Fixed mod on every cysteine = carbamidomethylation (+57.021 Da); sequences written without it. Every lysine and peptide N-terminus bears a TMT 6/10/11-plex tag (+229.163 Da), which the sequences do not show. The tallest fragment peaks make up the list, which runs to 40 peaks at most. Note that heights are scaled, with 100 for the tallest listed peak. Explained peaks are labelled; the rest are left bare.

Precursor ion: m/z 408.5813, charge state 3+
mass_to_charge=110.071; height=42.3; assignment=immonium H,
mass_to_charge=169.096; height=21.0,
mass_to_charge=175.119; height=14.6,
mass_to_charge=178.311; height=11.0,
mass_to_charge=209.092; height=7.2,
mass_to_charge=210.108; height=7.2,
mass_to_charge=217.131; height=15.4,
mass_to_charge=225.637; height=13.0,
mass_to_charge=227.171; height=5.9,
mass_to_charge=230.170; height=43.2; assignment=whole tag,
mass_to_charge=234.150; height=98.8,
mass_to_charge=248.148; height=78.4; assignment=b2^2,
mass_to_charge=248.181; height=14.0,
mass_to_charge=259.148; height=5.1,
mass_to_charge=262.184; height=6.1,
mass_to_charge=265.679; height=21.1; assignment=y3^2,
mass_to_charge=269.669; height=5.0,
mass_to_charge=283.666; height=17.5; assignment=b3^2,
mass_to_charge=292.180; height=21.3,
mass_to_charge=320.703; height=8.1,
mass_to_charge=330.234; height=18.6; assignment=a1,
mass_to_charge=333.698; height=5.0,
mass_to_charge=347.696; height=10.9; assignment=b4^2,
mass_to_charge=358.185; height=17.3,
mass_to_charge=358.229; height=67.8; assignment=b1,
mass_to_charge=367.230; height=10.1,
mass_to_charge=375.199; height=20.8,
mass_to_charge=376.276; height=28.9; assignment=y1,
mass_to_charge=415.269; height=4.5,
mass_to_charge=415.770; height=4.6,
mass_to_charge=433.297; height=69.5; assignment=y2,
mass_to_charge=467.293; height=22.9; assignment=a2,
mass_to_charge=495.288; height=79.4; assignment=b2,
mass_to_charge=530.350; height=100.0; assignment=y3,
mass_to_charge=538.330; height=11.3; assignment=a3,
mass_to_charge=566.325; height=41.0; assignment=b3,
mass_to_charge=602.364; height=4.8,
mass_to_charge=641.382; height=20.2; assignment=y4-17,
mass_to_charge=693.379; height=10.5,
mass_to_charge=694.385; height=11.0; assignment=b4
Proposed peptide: QHAQPGK (confidence 0.99)
Elemental formula: C48[13C]8H92N14[15N]2O14; Calculated mass: 1222.7188 Da; Bond coverage: 6 of 6; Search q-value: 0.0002; Observed mass: 1222.722 Da; Residues the ladder does not order: none

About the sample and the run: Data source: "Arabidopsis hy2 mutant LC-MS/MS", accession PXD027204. Sample organism: Arabidopsis thaliana. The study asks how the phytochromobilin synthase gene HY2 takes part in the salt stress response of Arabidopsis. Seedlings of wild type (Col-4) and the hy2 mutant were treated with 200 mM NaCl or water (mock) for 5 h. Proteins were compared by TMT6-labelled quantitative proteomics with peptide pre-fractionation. The sample: strain: Col-4; material: seedlings; genotype: wild type; medium: half-strength Murashige and Skoog, 1% sucrose, agar; fraction: 5. Proteins were cut into peptides with trypsin. Instrument used: Orbitrap Fusion Lumos. Fragmentation used: HCD.